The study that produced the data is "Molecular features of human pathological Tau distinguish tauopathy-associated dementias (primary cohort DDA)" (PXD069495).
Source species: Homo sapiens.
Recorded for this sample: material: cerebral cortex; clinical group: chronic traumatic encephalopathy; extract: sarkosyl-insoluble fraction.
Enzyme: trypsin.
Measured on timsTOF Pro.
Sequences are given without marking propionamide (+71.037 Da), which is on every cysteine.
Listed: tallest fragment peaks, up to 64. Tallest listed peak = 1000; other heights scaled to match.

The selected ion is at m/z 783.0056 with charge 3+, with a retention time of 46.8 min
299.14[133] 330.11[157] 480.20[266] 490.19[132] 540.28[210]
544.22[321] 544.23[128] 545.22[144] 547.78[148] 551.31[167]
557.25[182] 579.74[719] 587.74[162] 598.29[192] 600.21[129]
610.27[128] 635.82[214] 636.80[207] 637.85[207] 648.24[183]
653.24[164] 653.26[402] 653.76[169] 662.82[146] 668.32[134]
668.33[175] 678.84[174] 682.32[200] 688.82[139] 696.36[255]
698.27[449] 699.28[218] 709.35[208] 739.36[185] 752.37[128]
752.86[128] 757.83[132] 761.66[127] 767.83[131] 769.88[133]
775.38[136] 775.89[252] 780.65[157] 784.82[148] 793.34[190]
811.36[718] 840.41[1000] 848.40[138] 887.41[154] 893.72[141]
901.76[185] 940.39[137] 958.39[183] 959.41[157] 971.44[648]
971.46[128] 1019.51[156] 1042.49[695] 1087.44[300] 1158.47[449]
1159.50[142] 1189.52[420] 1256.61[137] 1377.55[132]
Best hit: no reliable match